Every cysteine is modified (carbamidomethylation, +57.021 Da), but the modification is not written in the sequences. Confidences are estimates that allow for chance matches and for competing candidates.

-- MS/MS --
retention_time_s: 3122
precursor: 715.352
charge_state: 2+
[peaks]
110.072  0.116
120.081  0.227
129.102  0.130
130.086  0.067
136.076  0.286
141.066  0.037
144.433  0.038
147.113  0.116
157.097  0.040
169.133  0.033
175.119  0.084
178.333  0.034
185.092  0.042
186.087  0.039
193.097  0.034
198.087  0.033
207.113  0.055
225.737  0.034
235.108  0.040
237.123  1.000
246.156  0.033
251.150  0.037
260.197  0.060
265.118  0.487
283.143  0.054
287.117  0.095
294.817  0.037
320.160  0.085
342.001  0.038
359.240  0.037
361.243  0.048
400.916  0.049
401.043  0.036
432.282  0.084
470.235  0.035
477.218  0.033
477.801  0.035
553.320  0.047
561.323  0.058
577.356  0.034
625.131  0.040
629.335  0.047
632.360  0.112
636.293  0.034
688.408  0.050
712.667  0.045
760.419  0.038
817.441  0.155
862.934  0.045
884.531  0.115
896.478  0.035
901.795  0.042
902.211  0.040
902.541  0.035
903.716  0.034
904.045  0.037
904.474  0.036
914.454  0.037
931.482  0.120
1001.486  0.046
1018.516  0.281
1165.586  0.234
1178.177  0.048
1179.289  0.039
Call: TYFSNGQAEATLK (prob. 0.99)
PTMs: none; Monoisotopic mass: 1428.6885 Da; Matched intensity: 66%; Cleavages seen: 11 of 12; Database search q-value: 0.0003; Protein match: Mitogen-activated protein kinase (A0A0F7SIF7); Organism: Phaffia rhodozyma; Precursor neutral mass: 1428.689 Da
Labelled peaks: y1 147.113 | y2 260.197 | y3 361.243 | y4 432.282 | y5 561.323 | y6 632.360 | y7 760.419 | y8 817.441 | y9 931.482 | y10 1018.516 | y11 1165.586 | b2 265.118 | y1-H2O 129.102 | y1-NH3 130.086 | y9-NH3 914.454 | y10-NH3 1001.486 | a2 237.123 | internal-GQ 186.087 | internal-FS-CO 207.113 | internal-FS 235.108 | Imm-F 120.081 | Imm-Y 136.076

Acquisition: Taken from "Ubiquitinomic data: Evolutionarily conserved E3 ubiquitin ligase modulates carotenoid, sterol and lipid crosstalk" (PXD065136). The sample comes from Phaffia rhodozyma. Conditions of this sample: strain: CBS 6938; material: cells; time: 12 h culture; extract: K-ε-GG ubiquitin remnant peptide enrichment. The enzyme used for digestion was trypsin. Mass spectrometer: Q Exactive HF-X. Fragmentation method: HCD.